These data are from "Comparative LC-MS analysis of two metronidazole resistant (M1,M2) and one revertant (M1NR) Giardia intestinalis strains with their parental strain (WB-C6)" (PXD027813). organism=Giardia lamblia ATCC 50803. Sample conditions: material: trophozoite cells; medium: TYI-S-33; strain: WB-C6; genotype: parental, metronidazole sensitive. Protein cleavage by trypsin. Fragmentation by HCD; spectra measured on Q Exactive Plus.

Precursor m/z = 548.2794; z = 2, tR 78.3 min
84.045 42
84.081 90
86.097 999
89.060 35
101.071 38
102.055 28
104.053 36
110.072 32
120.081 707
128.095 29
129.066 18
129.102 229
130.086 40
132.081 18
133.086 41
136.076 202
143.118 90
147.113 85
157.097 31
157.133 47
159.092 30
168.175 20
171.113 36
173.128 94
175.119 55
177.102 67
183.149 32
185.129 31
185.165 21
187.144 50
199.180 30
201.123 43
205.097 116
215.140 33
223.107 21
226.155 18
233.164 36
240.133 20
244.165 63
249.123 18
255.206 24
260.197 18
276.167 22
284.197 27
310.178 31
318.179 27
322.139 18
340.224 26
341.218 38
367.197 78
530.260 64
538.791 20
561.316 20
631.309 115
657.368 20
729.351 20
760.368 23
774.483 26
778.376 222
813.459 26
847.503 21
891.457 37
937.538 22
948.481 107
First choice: FGIFTYGYK (firm, 99%)
Share of listed intensity explained: 72%
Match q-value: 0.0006
Protein: RNA helicase (GL50803_0010255, A8B6X3)
Protein's organism: Giardia intestinalis
Peptide ends: one end was not made by the enzyme
Order not shown by the fragments: none
Ion assignments:
mz,ion
147.113,y1 +K
310.178,y2 +Y
367.197,y3 +G
530.260,y4 +Y
631.309,y5 +T
778.376,y6 +F
891.457,y7 +I
948.481,y8 +G
205.097,b2 +FG
318.179,b3 +I
129.102,y1-H2O
130.086,y1-NH3
760.368,y6-H2O
177.102,a2
143.118,int(GI-CO)
171.113,int(GI)
249.123,int(FT)
322.139,int(TYG)
84.081,Imm-K-NH3
86.097,Imm-L/I
120.081,Imm-F
136.076,Imm-Y